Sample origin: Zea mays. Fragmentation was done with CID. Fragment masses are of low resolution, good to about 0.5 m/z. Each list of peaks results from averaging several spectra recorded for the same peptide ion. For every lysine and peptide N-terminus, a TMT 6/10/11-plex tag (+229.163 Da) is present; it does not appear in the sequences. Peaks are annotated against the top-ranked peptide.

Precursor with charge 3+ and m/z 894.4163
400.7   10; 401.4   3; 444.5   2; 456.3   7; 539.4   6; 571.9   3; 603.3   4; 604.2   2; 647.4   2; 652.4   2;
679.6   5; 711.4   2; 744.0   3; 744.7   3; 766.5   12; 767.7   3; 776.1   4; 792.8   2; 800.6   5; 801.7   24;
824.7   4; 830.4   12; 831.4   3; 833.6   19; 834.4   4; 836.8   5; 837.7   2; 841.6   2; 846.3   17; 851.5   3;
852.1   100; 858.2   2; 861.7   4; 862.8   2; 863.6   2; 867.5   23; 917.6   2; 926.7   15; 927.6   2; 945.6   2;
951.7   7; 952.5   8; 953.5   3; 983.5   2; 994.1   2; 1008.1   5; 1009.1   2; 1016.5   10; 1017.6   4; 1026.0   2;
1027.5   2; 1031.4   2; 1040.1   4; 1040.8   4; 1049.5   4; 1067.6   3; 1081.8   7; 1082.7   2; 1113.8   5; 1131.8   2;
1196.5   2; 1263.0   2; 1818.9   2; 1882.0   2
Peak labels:
y_4+: 456.3
y_5+ +M[+15.9949]: 603.3
y_7+ +NI: 830.4
y_9+ +AD: 1016.5
b_5+: 800.6
b_5++: 400.7
b_11++: 711.4
b_12++ +E: 776.1
b_13++ +D: 833.6
b_15++ +AD: 926.7
b_16++ +N: 983.5
b_17++ +I: 1040.1
b_3-NH3+: 539.4
b_15-H2O++: 917.6
y_7+ isotope: 831.4
Proposed sequence: LGREDSM[+15.9949]TASQEDADNIM[+15.9949]PSPR
Match confidence: confident
Also possible: nothing close
Modifications: oxidation on M7 and oxidation on M18
Molecular formula: C104[13C]4H178N31[15N]O43S2
Cleavages seen: 8 of 21